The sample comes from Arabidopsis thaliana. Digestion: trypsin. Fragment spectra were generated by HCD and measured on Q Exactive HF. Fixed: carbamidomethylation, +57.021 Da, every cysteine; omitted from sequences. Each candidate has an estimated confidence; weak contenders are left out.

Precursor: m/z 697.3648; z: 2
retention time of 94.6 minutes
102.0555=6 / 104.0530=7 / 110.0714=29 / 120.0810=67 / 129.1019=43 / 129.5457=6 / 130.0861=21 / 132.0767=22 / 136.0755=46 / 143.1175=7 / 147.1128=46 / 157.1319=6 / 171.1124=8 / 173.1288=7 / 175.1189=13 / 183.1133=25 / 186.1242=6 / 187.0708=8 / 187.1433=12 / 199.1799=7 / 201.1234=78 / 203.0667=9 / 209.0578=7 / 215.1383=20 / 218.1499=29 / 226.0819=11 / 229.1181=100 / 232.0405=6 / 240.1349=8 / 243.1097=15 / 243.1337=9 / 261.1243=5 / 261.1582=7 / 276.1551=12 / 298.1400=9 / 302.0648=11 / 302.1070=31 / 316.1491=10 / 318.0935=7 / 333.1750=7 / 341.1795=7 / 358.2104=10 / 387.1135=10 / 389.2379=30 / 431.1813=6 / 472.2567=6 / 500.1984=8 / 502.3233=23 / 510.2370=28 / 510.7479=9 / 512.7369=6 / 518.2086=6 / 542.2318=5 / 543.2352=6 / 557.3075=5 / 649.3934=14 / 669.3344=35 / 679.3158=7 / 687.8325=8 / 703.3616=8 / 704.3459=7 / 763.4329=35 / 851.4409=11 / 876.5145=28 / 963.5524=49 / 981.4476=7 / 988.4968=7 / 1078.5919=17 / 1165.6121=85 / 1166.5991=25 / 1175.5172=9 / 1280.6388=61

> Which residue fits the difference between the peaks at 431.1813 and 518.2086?
The difference is 87.0273, which corresponds to serine (S), residue mass 87.0320.

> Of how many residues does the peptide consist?
The peptide is 12 residues long.

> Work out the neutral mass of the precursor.
It is 1392.715 Da, since (m/z − 1.00728) × 2 gives that value.

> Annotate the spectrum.
- y1 +K, 147.1128
- y2 +E, 276.1551
- y3 +L, 389.2379
- y4 +L, 502.3233
- y5 +F, 649.3934
- y6 +N, 763.4329
- y7 +L, 876.5145
- y8 +S, 963.5524
- y9 +D, 1078.5919
- y10 +S, 1165.6121
- y11 +D, 1280.6388
- b2 +ID, 229.1181
- b3 +S, 316.1491
- b4 +D, 431.1813
- b5 +S, 518.2086
- y1-H2O, 129.1019
- y1-NH3, 130.0861
- b3-H2O, 298.1400
- b5-H2O, 500.1984
- a2, 201.1234
- int(DS), 203.0667
- int(LE-CO), 215.1383
- int(LE), 243.1337
- int(FL), 261.1582
- int(DSD), 318.0935
- E immonium, 102.0555
- F immonium, 120.0810

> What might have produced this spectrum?
IDSDSLNFLLEK, 0.99

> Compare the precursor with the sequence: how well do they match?
The m/z should be 697.3641 in theory, so the error is +1.0 ppm.

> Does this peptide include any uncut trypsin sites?
No missed cleavages.

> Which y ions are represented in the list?
y1, y2, y3, y4, y5, y6, y7, y8, y9, y10 and y11.

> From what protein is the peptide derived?
(thale cress) hypothetical protein (AT9943_LOCUS10219, A0A7G2EIP8), residues 513 to 524; it is shared, with other genes numbering 4.